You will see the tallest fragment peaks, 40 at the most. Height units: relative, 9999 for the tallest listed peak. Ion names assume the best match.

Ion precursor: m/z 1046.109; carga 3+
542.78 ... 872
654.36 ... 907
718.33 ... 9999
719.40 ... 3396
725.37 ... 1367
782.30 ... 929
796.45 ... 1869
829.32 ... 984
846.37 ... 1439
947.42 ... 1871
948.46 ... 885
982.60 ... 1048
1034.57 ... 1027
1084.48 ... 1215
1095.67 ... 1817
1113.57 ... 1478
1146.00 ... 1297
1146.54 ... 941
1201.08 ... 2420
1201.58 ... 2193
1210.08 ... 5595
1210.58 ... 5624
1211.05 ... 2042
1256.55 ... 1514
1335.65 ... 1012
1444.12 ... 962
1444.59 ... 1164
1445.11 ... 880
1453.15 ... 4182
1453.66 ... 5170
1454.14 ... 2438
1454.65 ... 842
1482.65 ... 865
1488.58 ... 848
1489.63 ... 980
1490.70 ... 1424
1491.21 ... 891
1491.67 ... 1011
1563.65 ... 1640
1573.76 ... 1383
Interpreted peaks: [(718.33, "y7"), (1210.08, "b19(2+)"), (1453.15, "b24(2+)"), (719.40, "y7 M+1"), (1201.08, "b19-H2O(2+)"), (947.42, "y9"), (796.45, "b5"), (1095.67, "b17(2+)"), (1563.65, "y14"), (1256.55, "y12"), (1113.57, "b8"), (846.37, "y8"), (1573.76, "b12"), (725.37, "b4"), (1146.00, "b18(2+)"), (1084.48, "y10"), (829.32, "y8-NH3"), (1444.12, "b24-H2O(2+)"), (782.30, "y14(2+)"), (654.36, "b3"), (948.46, "y9 M+1"), (542.78, "y10(2+)")]
Possible identities:
1) [TMTpro]-YGEAASTEC[Carbamidomethyl]NSVC[Carbamidomethyl]FGDHTQPC[Carbamidomethyl]GGDGR (0.90)
Theoretical neutral mass: 3135.3041 Da; Explained intensity: 61%; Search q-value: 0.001; Precursor neutral mass: 3135.305 Da; Residues the ladder does not order: Y1-E3, S6-E8, C9-V12, C13-F14, G15-D16, P20-D24, G25-R26

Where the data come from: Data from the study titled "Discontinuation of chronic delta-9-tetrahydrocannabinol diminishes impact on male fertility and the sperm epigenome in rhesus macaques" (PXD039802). The origin of the sample is Macaca mulatta. The sample: run type: fraction series; material: seminal fluid; mixed conditions: pre-THC, moderate THC, heavy THC and post-discontinuation samples plus pooled reference. The enzyme used for digestion was trypsin. These spectra were measured on Orbitrap Fusion. MS2 resolution: low (0.5 m/z tolerance).